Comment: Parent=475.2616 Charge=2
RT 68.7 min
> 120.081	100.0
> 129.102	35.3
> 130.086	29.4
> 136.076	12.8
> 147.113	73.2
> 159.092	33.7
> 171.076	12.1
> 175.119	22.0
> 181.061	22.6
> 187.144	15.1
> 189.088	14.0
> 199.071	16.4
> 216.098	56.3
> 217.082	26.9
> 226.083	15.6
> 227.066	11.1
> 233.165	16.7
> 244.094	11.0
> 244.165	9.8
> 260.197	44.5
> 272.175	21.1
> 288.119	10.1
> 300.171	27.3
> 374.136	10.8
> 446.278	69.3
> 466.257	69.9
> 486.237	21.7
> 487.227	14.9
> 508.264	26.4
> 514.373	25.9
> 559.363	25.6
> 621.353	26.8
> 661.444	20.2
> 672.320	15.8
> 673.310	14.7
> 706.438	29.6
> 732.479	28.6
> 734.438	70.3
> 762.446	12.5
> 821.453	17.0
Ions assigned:
y1 +K 147.113
y2 +L 260.197
y3 +W 446.278
y4 +L 559.363
y5 +F 706.438
y6 +D 821.453
b2 +QD 244.094
y1-H2O 129.102
y1-NH3 130.086
b2-H2O 226.083
b2-NH3 227.066
b3-NH3 374.136
b4-H2O 486.237
b4-NH3 487.227
b5-H2O 672.320
b5-NH3 673.310
a2 216.098
precursor-H2O^2+ 466.257
LW-CO internal 272.175
LW internal 300.171
imm(F) 120.081
imm(W) 159.092
Candidate: QDFLWLK
Confidence: 99%
Calculated monoisotopic mass: 948.5069 Da
Mass error: +1.8 ppm
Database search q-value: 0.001
Source protein: Sorting nexin-7 (Snx7, Q9CY18)
Protein's organism: Mus musculus
Measured neutral mass: 948.509 Da
Specificity: one end was not made by the enzyme
Order not fixed by the main ion series: none

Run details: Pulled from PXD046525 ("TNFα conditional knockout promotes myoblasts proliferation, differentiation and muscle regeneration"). Sample from Mus musculus. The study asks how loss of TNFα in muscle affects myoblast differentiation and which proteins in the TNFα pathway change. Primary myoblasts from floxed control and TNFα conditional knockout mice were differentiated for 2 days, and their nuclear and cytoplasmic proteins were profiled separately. Experimental condition: material: primary myoblasts; genotype: floxed control (Tnf flox); time: 2 days differentiation; extract: cytoplasmic protein fraction. Enzymatic digestion was performed using trypsin. The instrument was Orbitrap Exploris 480, and the fragmentation method was HCD.